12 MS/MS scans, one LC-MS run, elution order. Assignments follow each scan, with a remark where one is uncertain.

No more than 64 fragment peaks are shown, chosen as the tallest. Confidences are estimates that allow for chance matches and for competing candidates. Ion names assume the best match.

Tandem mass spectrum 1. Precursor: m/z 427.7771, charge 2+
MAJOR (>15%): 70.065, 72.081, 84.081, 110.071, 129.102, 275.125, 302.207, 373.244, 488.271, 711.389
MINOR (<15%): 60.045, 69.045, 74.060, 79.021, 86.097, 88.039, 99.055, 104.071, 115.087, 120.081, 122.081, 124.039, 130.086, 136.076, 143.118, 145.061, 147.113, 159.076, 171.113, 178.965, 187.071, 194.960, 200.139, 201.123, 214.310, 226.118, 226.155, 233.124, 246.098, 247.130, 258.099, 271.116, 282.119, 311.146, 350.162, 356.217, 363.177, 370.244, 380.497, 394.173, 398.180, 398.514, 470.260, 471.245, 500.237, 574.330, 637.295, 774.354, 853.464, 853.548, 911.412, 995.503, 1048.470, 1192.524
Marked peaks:
171.11  b2 +VA
370.24  b4 +KA
143.12  a2
70.07  imm P
72.08  imm V
84.08  imm K-NH3
Likeliest peptide: VAKAPVKAA, probability 30%

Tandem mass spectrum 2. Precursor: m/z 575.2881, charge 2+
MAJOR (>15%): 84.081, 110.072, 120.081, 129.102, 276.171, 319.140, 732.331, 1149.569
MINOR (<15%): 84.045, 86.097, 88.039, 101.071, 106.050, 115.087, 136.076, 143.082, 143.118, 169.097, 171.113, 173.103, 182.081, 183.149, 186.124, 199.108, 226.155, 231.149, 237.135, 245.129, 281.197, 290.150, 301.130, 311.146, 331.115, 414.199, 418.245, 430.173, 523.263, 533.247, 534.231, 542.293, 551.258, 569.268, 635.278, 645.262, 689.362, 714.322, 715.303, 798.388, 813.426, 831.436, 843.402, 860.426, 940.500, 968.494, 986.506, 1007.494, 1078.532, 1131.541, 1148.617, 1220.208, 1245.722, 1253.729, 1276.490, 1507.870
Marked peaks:
182.08  y1 +Y
319.14  y2 +H
534.23  y4 +SQ
635.28  y5 +T
732.33  y6 +P
860.43  y7 +K
1007.49  y8 +F
1078.53  y9 +A
143.08  b2 +AA
290.15  b3 +F
418.25  b4 +K
831.44  b8
968.49  b9 +H
301.13  y2-H2O
430.17  y3-NH3
714.32  y6-H2O
715.30  y6-NH3
843.40  y7-NH3
813.43  b8-H2O
115.09  a2
940.50  a9
1149.57  p
171.11  internal-PT-CO
199.11  internal-PT
226.16  internal-KP
276.17  internal-FK
414.20  internal-PTSQ
551.26  internal-PTSQH
84.05  imm Q-NH3
84.08  imm K-NH3
101.07  imm Q
110.07  imm H
120.08  imm F
136.08  imm Y
Likeliest peptide: AAFKPTSQHY, probability 99%
Molecular formula: C53H76N14O15
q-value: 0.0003
Residues the ladder does not order: S7-Q8

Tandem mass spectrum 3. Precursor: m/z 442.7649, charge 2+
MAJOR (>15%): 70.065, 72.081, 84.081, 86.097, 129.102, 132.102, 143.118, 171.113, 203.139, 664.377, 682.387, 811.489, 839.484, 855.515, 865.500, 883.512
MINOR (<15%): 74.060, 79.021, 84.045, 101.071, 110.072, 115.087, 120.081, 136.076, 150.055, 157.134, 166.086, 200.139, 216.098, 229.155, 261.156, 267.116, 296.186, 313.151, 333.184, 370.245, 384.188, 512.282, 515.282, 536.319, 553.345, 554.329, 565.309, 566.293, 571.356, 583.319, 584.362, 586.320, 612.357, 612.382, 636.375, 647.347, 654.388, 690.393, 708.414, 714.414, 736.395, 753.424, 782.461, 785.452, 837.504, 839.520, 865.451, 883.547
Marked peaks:
132.10  y1 +L
203.14  y2 +A
515.28  y5 +PSQ
586.32  y6 +A
714.41  y7 +K
785.45  y8 +A
171.11  b2 +VA
370.25  b4 +KA
554.33  b6 +PS
682.39  b7 +Q
753.42  b8 +A
536.32  b6-H2O
664.38  b7-H2O
333.18  b7-NH3(2+)
736.40  b8-NH3
143.12  a2
654.39  a7
200.14  internal-AK
216.10  internal-SQ
313.15  internal-PSQ
384.19  internal-APSQ
70.07  imm P
72.08  imm V
84.05  imm Q-NH3
84.08  imm K-NH3
86.10  imm L/I
101.07  imm Q
Likeliest peptide: VAKAPSQAL, probability 99%
Molecular formula: C39H69N11O12
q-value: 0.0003
Residues the ladder does not order: P5-S6

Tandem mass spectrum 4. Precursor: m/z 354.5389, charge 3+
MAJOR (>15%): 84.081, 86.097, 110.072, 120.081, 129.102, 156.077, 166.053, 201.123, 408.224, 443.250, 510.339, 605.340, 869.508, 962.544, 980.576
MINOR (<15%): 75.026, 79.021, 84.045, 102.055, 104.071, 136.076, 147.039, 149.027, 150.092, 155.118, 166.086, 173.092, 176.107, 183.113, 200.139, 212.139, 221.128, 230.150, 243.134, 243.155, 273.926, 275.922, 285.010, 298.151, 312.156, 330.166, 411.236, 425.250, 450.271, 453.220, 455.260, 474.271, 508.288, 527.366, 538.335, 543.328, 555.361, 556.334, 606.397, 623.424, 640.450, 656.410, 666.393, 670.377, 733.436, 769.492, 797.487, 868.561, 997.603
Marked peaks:
166.05  y1 +M[+15.9949]
200.14  b2 +KA
555.36  b5 +KNL
797.49  b7 +IE
201.12  y2-CH4SO
330.17  y3-CH4SO
443.25  y4-CH4SO
556.33  y5-CH4SO
670.38  y6-CH4SO
869.51  y8-CH4SO
183.11  b2-NH3
425.25  b4-NH3
538.34  b5-NH3
527.37  a5
769.49  a7
84.05  imm E-H2O
84.08  imm K-NH3
86.10  imm L/I
102.06  imm E
Likeliest peptide: KAKNLIEVM[+15.9949], probability 99%
Molecular formula: C46H84N12O14S
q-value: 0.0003
Residues the ladder does not order: K1-A2, K3-L5, I6-E7

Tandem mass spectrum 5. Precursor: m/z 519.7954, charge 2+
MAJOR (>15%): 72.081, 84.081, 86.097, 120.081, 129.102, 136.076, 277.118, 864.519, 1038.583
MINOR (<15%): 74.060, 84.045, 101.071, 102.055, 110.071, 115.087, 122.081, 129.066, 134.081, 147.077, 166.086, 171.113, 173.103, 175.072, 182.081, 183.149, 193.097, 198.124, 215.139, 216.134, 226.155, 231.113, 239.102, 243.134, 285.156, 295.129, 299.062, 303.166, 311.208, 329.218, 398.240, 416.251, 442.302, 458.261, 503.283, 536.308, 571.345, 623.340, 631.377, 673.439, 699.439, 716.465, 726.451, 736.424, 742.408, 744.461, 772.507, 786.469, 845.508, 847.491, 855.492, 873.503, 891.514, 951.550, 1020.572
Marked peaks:
166.09  y1 +F
295.13  y2 +E
536.31  y4 +KI
623.34  y5 +S
736.42  y6 +L
864.52  y7 +K
951.55  y8 +S
175.07  b2 +SS
303.17  b3 +K
416.25  b4 +L
503.28  b5 +S
631.38  b6 +K
744.46  b7 +I
873.50  b8 +E
277.12  y2-H2O
847.49  y7-NH3
285.16  b3-H2O
398.24  b4-H2O
726.45  b7-H2O
855.49  b8-H2O
147.08  a2
716.47  a7
845.51  a8
1038.58  p
311.21  internal-SKL-H2O
329.22  internal-SKL
442.30  internal-LSKI
458.26  internal-SKIE
84.05  imm E-H2O
84.08  imm K-NH3
86.10  imm L/I
102.06  imm E
120.08  imm F
Likeliest peptide: SSKLSKIEF, probability 99%
Molecular formula: C47H79N11O15
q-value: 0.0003
Residues the ladder does not order: none

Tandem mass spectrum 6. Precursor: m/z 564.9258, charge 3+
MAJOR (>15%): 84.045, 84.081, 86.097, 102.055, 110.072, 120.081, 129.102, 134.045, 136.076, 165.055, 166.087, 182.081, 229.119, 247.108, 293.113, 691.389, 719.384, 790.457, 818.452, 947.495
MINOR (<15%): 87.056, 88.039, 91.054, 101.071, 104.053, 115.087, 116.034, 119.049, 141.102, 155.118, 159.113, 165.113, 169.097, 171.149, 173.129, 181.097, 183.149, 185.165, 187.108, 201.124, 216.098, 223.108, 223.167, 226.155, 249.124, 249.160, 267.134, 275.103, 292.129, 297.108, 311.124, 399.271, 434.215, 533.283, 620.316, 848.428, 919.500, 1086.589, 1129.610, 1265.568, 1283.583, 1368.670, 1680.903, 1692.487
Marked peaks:
134.05  y1 +D
297.11  y2 +Y
216.10  b3 +SGA
1283.58  b11
116.03  y1-H2O
1265.57  b11-H2O
84.05  imm Q-NH3
84.08  imm K-NH3
86.10  imm L/I
87.06  imm N
88.04  imm D
101.07  imm Q
110.07  imm H
120.08  imm F
136.08  imm Y
Likeliest peptide: SGAFHNKYYQSIYD, probability 90%
Molecular formula: C78H105N19O24
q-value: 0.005
Residues the ladder does not order: S1-A3, F4-S11

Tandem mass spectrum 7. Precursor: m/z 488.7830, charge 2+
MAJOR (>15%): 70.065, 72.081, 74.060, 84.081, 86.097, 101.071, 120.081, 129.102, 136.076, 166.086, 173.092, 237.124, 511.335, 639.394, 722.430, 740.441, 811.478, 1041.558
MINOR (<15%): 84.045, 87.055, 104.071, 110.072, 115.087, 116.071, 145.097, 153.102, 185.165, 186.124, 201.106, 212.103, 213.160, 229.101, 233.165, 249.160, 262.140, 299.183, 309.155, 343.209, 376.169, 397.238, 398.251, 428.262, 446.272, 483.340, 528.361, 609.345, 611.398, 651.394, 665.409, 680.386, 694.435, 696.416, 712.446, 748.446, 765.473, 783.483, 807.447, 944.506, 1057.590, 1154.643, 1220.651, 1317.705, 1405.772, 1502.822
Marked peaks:
166.09  y1 +F
237.12  y2 +A
299.18  b3 +AAR
398.25  b4 +V
511.34  b5 +I
639.39  b6 +Q
740.44  b7 +T
811.48  b8 +A
722.43  b7-H2O
397.24  b8-H2O(2+)
115.09  a2
483.34  a5
611.40  a6
712.45  a7
783.48  a8
145.10  internal-TA-CO
173.09  internal-TA
185.17  internal-VI-CO
213.16  internal-VI
72.08  imm V
74.06  imm T
84.05  imm Q-NH3
86.10  imm L/I
101.07  imm Q
120.08  imm F
Likeliest peptide: AARVIQTAF, probability 95%
Molecular formula: C44H73N13O12
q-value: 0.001
Residues the ladder does not order: A1-R3

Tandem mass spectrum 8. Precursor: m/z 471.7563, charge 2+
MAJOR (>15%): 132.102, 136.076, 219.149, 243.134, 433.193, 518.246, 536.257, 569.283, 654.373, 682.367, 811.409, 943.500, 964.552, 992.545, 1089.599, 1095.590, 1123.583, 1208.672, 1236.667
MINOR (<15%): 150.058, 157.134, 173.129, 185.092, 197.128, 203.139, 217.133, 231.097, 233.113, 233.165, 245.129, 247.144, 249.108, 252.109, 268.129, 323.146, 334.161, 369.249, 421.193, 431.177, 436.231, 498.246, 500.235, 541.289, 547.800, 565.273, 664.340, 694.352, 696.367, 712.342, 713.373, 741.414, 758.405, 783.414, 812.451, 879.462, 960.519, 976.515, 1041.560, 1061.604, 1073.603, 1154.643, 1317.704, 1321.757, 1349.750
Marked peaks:
132.10  y1 +L
696.37  y6
247.14  b2 +FV
498.25  b4 +NH
569.28  b5 +A
682.37  b6 +L
811.41  b7 +E
243.13  y2-H2O
219.15  a2
541.29  a5
654.37  a6
783.41  a7
323.15  internal-NHA
436.23  internal-NHAL
Likeliest peptide: FVNHALEL, probability 95%
Molecular formula: C44H67N11O12
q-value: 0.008
Residues the ladder does not order: F1-V2, N3-H4

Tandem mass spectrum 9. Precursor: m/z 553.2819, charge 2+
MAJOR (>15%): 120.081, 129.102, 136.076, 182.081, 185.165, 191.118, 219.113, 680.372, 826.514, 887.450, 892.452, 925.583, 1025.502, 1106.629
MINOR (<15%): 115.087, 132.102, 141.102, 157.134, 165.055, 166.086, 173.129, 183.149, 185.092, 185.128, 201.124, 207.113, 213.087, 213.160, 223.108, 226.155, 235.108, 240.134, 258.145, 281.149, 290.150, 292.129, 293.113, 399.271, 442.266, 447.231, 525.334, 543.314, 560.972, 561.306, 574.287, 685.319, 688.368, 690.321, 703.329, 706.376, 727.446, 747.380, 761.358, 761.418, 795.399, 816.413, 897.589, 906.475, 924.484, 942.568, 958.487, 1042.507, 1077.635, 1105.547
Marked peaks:
182.08  y1 +Y
574.29  y4 +KTY
703.33  y5 +E
816.41  y6 +L
887.45  y7 +A
958.49  y8 +A
219.11  b2 +FA
290.15  b3 +A
761.42  b7
924.48  b8 +Y
685.32  y5-H2O
906.48  b8-H2O
191.12  a2
442.27  internal-ALEK
120.08  imm F
136.08  imm Y
Likeliest peptide: FAALEKTYY, probability 99%
Molecular formula: C54H76N10O15
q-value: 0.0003
Residues the ladder does not order: K6-T7

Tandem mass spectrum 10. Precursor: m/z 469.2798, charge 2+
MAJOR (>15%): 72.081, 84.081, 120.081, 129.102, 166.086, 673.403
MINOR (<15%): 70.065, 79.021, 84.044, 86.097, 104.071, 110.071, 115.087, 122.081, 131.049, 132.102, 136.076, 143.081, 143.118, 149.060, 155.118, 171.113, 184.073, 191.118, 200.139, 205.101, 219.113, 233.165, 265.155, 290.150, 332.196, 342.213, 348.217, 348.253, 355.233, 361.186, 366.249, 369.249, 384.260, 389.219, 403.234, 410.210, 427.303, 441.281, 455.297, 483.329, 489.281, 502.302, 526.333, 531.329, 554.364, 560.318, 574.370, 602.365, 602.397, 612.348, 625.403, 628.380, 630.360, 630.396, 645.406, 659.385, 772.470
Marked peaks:
166.09  y1 +F
265.16  y2 +V
143.08  b2 +AA
384.26  b4 +KL
455.30  b5 +A
602.37  b6 +F
673.40  b7 +A
772.47  b8 +V
366.25  b4-H2O
115.09  a2
427.30  a5
574.37  a6
645.41  a7
143.12  internal-AV-CO
171.11  internal-AV
191.12  internal-AF-CO
200.14  internal-AK
219.11  internal-AF
290.15  internal-AFA
332.20  internal-LAF
389.22  internal-AFAV
403.23  internal-LAFA
72.08  imm V
84.08  imm K-NH3
86.10  imm L/I
120.08  imm F
Likeliest peptide: AAKLAFAVF, probability 99%
Molecular formula: C47H72N10O10
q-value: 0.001
Residues the ladder does not order: K3-L4

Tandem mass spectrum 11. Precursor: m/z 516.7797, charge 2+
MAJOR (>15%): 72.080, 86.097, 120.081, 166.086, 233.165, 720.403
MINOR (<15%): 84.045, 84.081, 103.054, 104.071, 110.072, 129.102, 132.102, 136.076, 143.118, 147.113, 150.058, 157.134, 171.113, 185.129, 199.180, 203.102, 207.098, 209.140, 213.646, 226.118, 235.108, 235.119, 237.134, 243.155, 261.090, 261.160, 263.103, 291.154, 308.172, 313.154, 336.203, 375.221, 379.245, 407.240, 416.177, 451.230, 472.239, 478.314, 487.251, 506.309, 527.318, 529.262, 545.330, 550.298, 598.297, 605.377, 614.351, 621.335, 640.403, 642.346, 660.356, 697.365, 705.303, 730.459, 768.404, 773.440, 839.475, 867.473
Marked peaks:
166.09  y1 +F
313.15  y2 +F
171.11  b2 +VA
407.24  b4 +VH
506.31  b5 +V
605.38  b6 +V
720.40  b7 +D
867.47  b8 +F
143.12  a2
379.25  a4
478.31  a5
839.48  a8
209.14  internal-VH-CO
235.11  internal-DF-CO
237.13  internal-VH
263.10  internal-DF
308.17  internal-AVH
336.20  internal-VHV
451.23  internal-HVVD
72.08  imm V
110.07  imm H
120.08  imm F
Likeliest peptide: VAVHVVDFF, probability 98%
Molecular formula: C51H73N11O12
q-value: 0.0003
Residues the ladder does not order: V1-A2, V3-H4

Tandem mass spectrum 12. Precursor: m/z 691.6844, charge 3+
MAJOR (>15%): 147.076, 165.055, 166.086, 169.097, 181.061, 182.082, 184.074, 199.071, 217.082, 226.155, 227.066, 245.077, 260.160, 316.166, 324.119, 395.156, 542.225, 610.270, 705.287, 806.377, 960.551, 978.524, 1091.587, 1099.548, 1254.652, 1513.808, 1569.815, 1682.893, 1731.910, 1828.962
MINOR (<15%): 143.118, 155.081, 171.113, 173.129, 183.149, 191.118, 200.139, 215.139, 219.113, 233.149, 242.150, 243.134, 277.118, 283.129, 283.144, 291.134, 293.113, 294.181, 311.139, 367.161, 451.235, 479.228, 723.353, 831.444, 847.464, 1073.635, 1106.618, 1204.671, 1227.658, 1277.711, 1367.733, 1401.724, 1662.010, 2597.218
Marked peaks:
147.08  y1 +Q
260.16  y2 +L
978.52  y8
1106.62  y9 +K
1513.81  y12 +YML
1731.91  y14 +AF
1828.96  y15 +P
245.08  b2 +ED
242.15  y2-H2O
243.13  y2-NH3
227.07  b2-H2O
324.12  b3-H2O
395.16  b4-H2O
542.23  b5-H2O
705.29  b6-H2O
217.08  a2
316.17  internal-PAF
479.23  internal-PAFY
610.27  internal-PAFYM
723.35  internal-PAFYML
Likeliest peptide: EDPAFYMLKGKLQYELQ, probability 90%
Molecular formula: C96H145N21O28S
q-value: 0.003
Residues the ladder does not order: E1-D2, A4-F5, Y6-L8, G10-E15

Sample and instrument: The study covers Homo sapiens and Human immunodeficiency virus 1. Recorded for this sample: strain: CD4.221-C*12:02; material: B lymphoblastoid cells; treatment: HIV-1 NL4-3 PolV472A infection; genotype: virus Pol V472A mutant; time: 3 days post infection; extract: HLA class I peptides (W6/32 immunoprecipitation); fraction: even fraction pool. Enzyme: none (no digestion step). Instrument = Q Exactive HF.